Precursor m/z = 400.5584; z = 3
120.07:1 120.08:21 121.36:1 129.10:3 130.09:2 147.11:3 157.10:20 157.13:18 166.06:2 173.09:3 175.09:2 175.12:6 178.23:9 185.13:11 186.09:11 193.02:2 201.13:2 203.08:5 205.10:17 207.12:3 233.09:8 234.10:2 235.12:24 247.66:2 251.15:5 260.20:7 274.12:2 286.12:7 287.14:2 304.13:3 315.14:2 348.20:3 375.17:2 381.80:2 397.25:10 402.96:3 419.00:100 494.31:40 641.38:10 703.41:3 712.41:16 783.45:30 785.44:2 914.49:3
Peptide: LATMAAFPHLK
Reliability: 99%
Mods: none
Elemental formula: C56H90N14O13S
Precursor mass error: +0.1 ppm
Backbone bonds with an ion: 9 of 10
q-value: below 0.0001
Stretches of unproven order: L1-A2
Assignments:
- F immonium, 120.08
- y1-H2O+, 129.10
- y1-NH3+, 130.09
- y1+, 147.11
- a2+, 157.13
- int(AT), 173.09
- int(MA-CO), 175.09
- b2+, 185.13
- int(MA), 203.08
- int(TM-CO), 205.10
- int(PH-CO), 207.12
- int(TM), 233.09
- int(PH), 235.12
- y4++, 247.66
- int(HL), 251.15
- y2+, 260.20
- int(MAA), 274.12
- int(ATM-H2O), 286.12
- int(ATM), 304.13
- y6-NH3++, 348.20
- int(ATMA), 375.17
- y3+, 397.25
- y4+, 494.31
- y5+, 641.38
- y6+, 712.41
- y7+, 783.45
- y8+, 914.49

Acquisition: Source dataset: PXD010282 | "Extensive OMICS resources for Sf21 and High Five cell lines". Species listed for the study: Spodoptera frugiperda and Trichoplusia ni. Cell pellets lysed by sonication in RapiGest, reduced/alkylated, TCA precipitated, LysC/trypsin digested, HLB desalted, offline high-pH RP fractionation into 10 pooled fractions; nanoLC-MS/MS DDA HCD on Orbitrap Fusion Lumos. Experimental condition: strain: High Five; material: cells; extract: tryptic peptides, high pH reversed-phase prefractionated; method: MaxQuant Andromeda peak list, HCD FTMS. Proteins were subjected to digestion with trypsin. Processing: isotope clusters collapsed and converted to charge 1; other peaks left as measured.